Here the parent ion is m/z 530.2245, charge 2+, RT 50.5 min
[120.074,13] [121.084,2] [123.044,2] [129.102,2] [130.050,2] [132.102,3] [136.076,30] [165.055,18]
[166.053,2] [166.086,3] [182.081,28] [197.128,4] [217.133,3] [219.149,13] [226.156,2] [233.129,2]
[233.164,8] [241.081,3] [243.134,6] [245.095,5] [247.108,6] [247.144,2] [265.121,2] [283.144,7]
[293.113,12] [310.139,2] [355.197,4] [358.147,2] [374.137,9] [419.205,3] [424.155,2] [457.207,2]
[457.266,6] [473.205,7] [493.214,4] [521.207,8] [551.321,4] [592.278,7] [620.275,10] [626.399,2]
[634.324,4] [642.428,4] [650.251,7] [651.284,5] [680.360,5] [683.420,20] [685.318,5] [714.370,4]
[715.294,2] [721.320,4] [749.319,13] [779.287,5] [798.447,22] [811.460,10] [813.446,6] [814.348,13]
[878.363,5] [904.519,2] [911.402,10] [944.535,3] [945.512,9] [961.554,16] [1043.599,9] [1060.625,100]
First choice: VPM[Oxidation]EFEEY (0.99)
Elemental formula: C48H66N8O17S; Precursor mass error: +7.3 ppm; Explained intensity: 29%; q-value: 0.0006; Source protein: Exportin-6 (XPO6, Q96QU8); Protein's organism: Homo sapiens; Residues the ladder does not order: V1-P2, M3-E4
Explained peaks:
- 136.076: imm(Y)
- 182.081: y1+
- 749.319: b6+
- 293.113: y2-H2O+
- 620.275: b5+
- 374.137: PM[Oxidation]E internal
- 521.207: PM[Oxidation]EF internal
- 473.205: b4+
- 592.278: a5+
- 650.251: PM[Oxidation]EFE internal
- 779.287: PM[Oxidation]EFEE internal
- 685.318: b6-CH4SO+
- 878.363: b7+
- 721.320: a6+
- 197.128: b2+
- 424.155: M[Oxidation]EF internal

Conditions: Species: Homo sapiens. Sample details: strain: C1R.B*35:01; material: B-lymphoblastoid cells; genotype: transfected with HLA-B*35:01; treatment: uninfected; extract: HLA class I peptides immunopurified with W6/32 antibody; fraction: pool 1. Peptides analyzed as is, no protease digest. Tandem mass spectra were obtained on Q Exactive.